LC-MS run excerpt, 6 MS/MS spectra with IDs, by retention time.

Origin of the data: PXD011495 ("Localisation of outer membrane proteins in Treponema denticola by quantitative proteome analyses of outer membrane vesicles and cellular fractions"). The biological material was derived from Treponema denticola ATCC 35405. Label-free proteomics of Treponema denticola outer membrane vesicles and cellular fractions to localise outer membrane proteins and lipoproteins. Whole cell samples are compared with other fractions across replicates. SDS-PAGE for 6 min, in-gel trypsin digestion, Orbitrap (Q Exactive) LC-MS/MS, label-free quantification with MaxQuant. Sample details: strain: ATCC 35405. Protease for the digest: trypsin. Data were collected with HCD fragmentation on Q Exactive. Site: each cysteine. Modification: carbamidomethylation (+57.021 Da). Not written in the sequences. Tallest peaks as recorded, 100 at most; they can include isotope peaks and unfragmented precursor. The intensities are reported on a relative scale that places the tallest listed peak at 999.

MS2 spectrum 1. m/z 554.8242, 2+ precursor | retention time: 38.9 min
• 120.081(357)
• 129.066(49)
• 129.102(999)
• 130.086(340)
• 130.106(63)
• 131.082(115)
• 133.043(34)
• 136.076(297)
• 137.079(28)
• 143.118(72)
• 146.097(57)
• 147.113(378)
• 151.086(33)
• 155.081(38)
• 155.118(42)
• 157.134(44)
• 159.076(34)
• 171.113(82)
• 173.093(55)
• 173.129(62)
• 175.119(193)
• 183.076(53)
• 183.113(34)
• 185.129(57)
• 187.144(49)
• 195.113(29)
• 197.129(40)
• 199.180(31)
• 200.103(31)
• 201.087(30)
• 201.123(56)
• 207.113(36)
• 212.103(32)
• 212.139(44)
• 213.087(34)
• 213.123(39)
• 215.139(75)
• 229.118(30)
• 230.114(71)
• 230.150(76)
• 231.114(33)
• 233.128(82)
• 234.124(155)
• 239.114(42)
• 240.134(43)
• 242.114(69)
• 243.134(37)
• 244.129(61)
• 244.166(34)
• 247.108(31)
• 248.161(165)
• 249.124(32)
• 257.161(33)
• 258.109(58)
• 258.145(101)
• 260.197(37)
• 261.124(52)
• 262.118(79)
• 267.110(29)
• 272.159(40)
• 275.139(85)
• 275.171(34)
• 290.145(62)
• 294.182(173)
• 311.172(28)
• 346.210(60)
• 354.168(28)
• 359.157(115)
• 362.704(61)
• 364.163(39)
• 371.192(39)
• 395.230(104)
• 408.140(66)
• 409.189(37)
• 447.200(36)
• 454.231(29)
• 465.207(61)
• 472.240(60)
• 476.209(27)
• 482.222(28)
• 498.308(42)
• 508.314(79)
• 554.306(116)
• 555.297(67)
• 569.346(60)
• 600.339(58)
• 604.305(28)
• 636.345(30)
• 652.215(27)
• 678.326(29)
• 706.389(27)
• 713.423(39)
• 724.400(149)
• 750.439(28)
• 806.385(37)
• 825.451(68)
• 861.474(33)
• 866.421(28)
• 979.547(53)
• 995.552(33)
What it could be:
1. KTQEILFTK with an M+1 precursor (confidence 99%)
Assignments: {"129.102": "y1-H2O", "147.113": "y1", "120.081": "imm. F", "130.086": "y1-NH3", "248.161": "y2", "359.157": "int(TQE)", "395.230": "y3", "508.314": "y4", "230.150": "b2", "130.106": "y1-H2O 13C", "244.129": "b4²⁺", "472.240": "int(TQEI)", "600.339": "b5", "979.547": "y8", "212.139": "b2-H2O", "371.192": "int(QEI)", "213.123": "b2-NH3", "713.423": "b6", "861.474": "y7-NH3", "750.439": "y6"}

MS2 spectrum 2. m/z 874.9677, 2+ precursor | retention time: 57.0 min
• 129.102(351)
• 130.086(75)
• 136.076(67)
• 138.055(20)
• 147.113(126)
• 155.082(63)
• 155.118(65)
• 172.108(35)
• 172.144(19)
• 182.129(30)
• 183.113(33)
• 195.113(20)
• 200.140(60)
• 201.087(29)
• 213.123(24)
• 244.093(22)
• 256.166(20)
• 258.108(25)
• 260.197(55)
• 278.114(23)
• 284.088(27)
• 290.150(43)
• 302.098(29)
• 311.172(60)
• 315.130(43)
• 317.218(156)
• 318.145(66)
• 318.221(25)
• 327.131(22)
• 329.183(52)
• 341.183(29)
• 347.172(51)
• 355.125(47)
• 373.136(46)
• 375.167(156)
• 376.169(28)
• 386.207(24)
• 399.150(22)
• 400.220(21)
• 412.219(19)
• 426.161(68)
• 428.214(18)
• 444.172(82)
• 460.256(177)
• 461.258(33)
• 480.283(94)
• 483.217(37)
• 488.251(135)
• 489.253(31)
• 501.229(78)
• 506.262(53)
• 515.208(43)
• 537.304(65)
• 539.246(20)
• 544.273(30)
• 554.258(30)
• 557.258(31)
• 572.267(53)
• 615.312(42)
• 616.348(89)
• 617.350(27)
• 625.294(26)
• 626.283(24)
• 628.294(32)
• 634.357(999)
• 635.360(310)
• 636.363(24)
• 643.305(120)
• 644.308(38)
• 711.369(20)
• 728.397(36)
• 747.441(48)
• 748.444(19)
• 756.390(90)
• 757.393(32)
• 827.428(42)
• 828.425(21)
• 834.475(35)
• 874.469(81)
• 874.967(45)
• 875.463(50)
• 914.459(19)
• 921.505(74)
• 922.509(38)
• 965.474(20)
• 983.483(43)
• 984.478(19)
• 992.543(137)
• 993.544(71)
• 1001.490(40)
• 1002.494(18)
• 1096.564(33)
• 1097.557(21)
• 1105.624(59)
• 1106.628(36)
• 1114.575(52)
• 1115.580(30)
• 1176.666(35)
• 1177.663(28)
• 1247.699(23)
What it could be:
1. KAEGDAAIASSIPGYGLK with an M+1 precursor (confidence 99%)
Assignments: {"634.357": "y6", "129.102": "y1-H2O", "635.360": "y6 13C", "317.218": "y3", "375.167": "int(PGYG)", "992.543": "y10", "488.251": "int(PGYGL)", "147.113": "y1", "643.305": "b7", "480.283": "y4", "756.390": "b8", "874.469": "precursor²⁺", "501.229": "b5", "130.086": "y1-NH3", "921.505": "y9", "993.544": "y10 13C", "136.076": "imm. Y", "318.145": "int(PGY)", "537.304": "y5", "155.082": "int(PG)", "200.140": "b2", "311.172": "b3-H2O", "1105.624": "y11", "260.197": "y2", "572.267": "b6", "329.183": "b3", "1114.575": "b12", "875.463": "precursor²⁺ 13C2", "747.441": "y7", "373.136": "int(AEGD)", "874.967": "precursor²⁺ 13C", "315.130": "int(GDAA)", "983.483": "b11-H2O", "827.428": "b9", "615.312": "a7", "1001.490": "b11", "644.308": "b7 13C", "922.509": "y9 13C", "483.217": "b5-H2O", "728.397": "a8", "1106.628": "y11 13C", "1176.666": "y12", "834.475": "y8", "1096.564": "b12-H2O", "183.113": "b2-NH3", "757.393": "b8 13C", "489.253": "int(PGYGL) 13C", "554.258": "b6-H2O", "544.273": "a6", "182.129": "b2-H2O", "1115.580": "b12 13C", "201.087": "int(AE)", "302.098": "int(EGD)", "1177.663": "y12 13C", "376.169": "int(PGYG) 13C", "284.088": "int(EGD-H2O)", "625.294": "b7-H2O", "318.221": "y3 13C", "258.108": "int(AEG)", "636.363": "y6 13C2", "386.207": "b4", "626.283": "b7-NH3", "278.114": "int(GYG)", "1247.699": "y13", "244.093": "int(GDA)", "828.425": "b9 13C", "256.166": "int(AAI)", "914.459": "b10", "984.478": "b11-H2O 13C", "172.144": "a2", "748.444": "y7 13C", "1002.494": "b11 13C"}

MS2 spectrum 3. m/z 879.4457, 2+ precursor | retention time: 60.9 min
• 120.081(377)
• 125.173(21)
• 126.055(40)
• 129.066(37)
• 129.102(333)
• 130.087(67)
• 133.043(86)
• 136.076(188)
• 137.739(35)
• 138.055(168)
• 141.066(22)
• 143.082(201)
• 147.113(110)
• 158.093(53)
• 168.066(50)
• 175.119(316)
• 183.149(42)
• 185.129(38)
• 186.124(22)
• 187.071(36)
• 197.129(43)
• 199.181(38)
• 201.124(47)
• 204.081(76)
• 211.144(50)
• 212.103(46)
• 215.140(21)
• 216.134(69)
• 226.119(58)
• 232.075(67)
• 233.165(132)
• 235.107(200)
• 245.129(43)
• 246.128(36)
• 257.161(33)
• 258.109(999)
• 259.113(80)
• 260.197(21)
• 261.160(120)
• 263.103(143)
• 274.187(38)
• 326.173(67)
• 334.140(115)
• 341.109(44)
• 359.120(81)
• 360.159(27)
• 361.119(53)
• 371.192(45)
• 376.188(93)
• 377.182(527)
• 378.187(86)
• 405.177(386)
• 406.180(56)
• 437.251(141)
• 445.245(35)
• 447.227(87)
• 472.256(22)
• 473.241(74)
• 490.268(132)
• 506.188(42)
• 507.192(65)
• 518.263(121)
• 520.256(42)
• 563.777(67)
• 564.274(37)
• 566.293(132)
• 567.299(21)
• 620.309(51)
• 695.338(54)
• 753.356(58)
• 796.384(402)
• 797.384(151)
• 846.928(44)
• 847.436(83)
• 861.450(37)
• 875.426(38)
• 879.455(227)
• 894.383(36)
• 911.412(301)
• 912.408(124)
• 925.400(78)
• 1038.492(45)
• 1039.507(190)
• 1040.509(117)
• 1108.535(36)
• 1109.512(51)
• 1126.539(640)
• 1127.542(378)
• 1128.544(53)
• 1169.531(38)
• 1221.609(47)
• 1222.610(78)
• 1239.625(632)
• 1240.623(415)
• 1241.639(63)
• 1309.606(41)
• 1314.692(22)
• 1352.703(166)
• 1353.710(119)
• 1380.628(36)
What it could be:
1. AADFILSKDTEEYVR with an M+1 precursor (confidence 99%)
Assignments: {"258.109": "b3", "1126.539": "y9", "1239.625": "y10", "377.182": "a4", "1240.623": "y10 13C", "796.384": "y6", "405.177": "b4", "1127.542": "y9 13C", "120.081": "imm. F", "175.119": "y1", "911.412": "y7", "143.082": "b2", "235.107": "int(DF-CO)", "1039.507": "y8", "136.076": "imm. Y", "1352.703": "y11", "797.384": "y6 13C", "263.103": "int(DF)", "437.251": "y3", "233.165": "int(FI-CO)", "490.268": "a5", "566.293": "y4", "912.408": "y7 13C", "518.263": "b5", "261.160": "int(FI)", "1353.710": "y11 13C", "1040.509": "y8 13C", "334.140": "int(ADF)", "376.188": "int(DFI)", "447.227": "int(ADFI)", "378.187": "a4 13C", "259.113": "b3 13C", "1222.610": "y10-H2O 13C", "216.134": "int(SK)", "563.777": "y9²⁺", "406.180": "b4 13C", "695.338": "y5", "158.093": "y1-NH3", "1128.544": "y9 13C2", "1109.512": "y9-NH3", "620.309": "y10²⁺", "1221.609": "y10-H2O", "201.124": "int(LS)", "520.256": "y8²⁺", "274.187": "y2", "564.274": "y9²⁺ 13C", "187.071": "int(AD)", "1108.535": "y9-H2O", "894.383": "y7-NH3", "257.161": "y2-NH3", "567.299": "y4 13C"}

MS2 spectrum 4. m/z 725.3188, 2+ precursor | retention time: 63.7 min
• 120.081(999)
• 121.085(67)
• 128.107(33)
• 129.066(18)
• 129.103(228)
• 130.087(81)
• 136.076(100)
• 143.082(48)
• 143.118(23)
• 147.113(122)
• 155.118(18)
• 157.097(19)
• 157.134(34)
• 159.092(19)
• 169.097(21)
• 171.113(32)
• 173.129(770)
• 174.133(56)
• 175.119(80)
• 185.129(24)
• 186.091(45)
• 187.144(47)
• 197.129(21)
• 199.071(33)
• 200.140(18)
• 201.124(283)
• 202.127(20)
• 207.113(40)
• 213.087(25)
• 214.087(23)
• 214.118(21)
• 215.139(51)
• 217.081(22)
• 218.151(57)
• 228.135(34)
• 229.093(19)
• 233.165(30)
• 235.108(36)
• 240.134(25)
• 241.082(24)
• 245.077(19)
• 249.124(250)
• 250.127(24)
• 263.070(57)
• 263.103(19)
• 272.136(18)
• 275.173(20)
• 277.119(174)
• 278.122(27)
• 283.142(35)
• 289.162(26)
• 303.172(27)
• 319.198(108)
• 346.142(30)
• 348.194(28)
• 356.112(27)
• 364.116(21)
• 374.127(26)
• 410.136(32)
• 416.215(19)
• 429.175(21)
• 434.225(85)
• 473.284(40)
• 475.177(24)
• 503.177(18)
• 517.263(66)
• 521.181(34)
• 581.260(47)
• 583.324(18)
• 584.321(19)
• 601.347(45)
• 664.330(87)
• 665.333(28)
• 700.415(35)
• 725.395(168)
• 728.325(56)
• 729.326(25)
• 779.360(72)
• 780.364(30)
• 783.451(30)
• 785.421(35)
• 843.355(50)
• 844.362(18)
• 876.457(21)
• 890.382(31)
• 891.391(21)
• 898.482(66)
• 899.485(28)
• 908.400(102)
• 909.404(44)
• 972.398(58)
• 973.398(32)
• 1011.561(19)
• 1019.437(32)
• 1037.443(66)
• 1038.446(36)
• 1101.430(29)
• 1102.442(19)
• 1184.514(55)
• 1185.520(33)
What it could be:
1. SLFEEDFM[Oxidation]DTAK with an M+1 precursor (confidence 99%)
Assignments: {"120.081": "imm. F", "173.129": "a2", "201.124": "b2", "249.124": "int(FE-CO)", "129.103": "y1-H2O", "277.119": "int(FE)", "147.113": "y1", "319.198": "y3", "908.400": "y8-CH4SO", "664.330": "y6-CH4SO", "434.225": "y4", "130.087": "y1-NH3", "779.360": "y7-CH4SO", "121.085": "imm. F 13C", "1037.443": "y9-CH4SO", "517.263": "y5-CH4SO", "972.398": "y8", "218.151": "y2", "263.070": "int(M[Oxidation]D)", "174.133": "a2 13C", "728.325": "y6", "1184.514": "y10-CH4SO", "843.355": "y7", "581.260": "y5", "909.404": "y8-CH4SO 13C", "1038.446": "y9-CH4SO 13C", "235.108": "int(DF-CO)", "199.071": "int(DT-H2O)", "1185.520": "y10-CH4SO 13C", "410.136": "int(DFM[Oxidation])", "973.398": "y8 13C", "780.364": "y7-CH4SO 13C", "665.333": "y6-CH4SO 13C", "348.194": "b3", "278.122": "int(FE) 13C", "729.326": "y6 13C", "250.127": "int(FE-CO) 13C", "217.081": "int(DT)", "364.116": "int(M[Oxidation]DT)", "202.127": "b2 13C", "416.215": "y4-H2O", "263.103": "int(DF)", "245.077": "int(ED)", "200.140": "y2-H2O", "844.362": "y7 13C"}

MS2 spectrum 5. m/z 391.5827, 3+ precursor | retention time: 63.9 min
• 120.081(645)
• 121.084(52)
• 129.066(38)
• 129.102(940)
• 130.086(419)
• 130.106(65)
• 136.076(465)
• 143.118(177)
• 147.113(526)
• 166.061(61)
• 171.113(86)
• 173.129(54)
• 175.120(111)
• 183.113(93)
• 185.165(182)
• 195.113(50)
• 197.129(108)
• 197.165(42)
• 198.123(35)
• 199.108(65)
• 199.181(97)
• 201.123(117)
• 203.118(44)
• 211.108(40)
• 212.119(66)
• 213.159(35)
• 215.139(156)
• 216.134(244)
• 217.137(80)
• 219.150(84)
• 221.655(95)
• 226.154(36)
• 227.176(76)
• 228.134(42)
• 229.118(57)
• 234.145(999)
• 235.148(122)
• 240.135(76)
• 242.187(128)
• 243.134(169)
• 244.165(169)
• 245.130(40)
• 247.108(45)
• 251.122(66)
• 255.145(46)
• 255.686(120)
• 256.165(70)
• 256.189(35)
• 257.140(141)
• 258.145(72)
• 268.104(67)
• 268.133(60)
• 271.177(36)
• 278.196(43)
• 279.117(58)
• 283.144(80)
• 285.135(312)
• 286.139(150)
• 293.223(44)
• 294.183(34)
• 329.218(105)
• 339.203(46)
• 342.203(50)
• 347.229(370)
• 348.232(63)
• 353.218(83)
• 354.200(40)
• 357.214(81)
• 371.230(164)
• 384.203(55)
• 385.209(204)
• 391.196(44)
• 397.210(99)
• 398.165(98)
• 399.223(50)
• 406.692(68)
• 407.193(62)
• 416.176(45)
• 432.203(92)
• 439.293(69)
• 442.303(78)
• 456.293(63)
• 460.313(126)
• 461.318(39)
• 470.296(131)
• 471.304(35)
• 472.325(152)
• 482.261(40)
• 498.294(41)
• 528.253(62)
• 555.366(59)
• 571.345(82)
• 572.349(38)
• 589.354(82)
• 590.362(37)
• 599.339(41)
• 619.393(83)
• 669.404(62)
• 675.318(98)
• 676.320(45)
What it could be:
1. LKEVLEILSK with an M+1 precursor (confidence 99%)
Assignments: {"234.145": "y2", "129.102": "y1-H2O", "147.113": "y1", "130.086": "y1-NH3", "347.229": "y3", "216.134": "y2-H2O", "371.230": "b3", "470.296": "b4", "242.187": "b2", "460.313": "y4", "235.148": "y2 13C", "329.218": "y3-H2O", "221.655": "y4-H2O²⁺", "353.218": "b3-H2O", "571.345": "y5-H2O", "589.354": "y5", "357.214": "int(KEV)", "217.137": "y2-H2O 13C", "442.303": "y4-H2O", "130.106": "y1-H2O 13C", "348.232": "y3 13C", "342.203": "int(EVL)", "339.203": "int(KEV-H2O)", "354.200": "b3-NH3", "461.318": "y4 13C", "572.349": "y5-H2O 13C", "590.362": "y5 13C", "471.304": "b4 13C"}

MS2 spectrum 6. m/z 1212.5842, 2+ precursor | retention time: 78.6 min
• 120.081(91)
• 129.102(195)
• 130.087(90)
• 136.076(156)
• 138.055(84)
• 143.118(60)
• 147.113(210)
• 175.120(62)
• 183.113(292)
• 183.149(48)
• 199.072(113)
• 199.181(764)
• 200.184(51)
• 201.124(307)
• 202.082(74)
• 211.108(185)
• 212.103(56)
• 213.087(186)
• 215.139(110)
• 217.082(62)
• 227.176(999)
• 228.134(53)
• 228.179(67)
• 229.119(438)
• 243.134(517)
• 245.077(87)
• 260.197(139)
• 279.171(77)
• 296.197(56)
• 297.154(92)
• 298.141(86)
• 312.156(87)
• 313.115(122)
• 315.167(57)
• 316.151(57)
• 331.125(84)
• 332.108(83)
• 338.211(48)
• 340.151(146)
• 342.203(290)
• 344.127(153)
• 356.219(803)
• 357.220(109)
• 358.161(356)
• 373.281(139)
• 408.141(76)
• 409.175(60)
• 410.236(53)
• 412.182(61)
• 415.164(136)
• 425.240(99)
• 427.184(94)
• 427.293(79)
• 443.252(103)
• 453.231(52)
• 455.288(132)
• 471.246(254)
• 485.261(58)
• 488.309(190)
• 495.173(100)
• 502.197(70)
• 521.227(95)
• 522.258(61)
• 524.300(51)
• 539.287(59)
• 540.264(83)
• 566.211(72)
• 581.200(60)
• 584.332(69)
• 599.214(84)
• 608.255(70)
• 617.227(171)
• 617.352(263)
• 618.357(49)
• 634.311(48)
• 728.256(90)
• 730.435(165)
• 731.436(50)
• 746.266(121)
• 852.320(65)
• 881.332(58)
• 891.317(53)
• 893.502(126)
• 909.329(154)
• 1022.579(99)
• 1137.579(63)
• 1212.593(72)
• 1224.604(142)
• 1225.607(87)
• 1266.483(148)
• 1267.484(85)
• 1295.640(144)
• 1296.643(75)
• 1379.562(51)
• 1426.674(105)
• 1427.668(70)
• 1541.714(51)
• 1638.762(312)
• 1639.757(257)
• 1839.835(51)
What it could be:
1. ILEVESNPDMASDEYIEDLIK with an M+1 precursor (confidence 99%)
Assignments: {"227.176": "b2", "356.219": "b3", "199.181": "a2", "358.161": "int(EVE)", "1638.762": "y14", "342.203": "int(LEV)", "617.352": "y5", "1639.757": "y14 13C", "471.246": "int(LEVE)", "147.113": "y1", "129.102": "y1-H2O", "488.309": "y4", "617.227": "int(PDMASD)", "730.435": "y6", "136.076": "imm. Y", "344.127": "int(PDM)", "340.151": "int(EVE-H2O)", "1295.640": "y11", "1224.604": "y10", "373.281": "y3", "260.197": "y2", "415.164": "int(PDMA)", "455.288": "b4", "893.502": "y7", "313.115": "int(ESN-H2O)", "357.220": "b3 13C", "1426.674": "y12", "495.173": "int(SDEY)", "521.227": "int(DEYI)", "130.087": "y1-NH3", "1225.607": "y10 13C", "298.141": "int(VES-H2O)", "331.125": "int(ESN)", "332.108": "int(SDE)", "427.293": "a4", "408.141": "int(DEY)", "1296.643": "y11 13C", "502.197": "int(PDMAS)", "1427.668": "y12 13C", "584.332": "b5", "228.179": "b2 13C", "1137.579": "y9", "316.151": "int(VES)", "200.184": "a2 13C", "1541.714": "y13", "1839.835": "y16", "731.436": "y6 13C", "618.357": "y5 13C", "338.211": "b3-H2O"}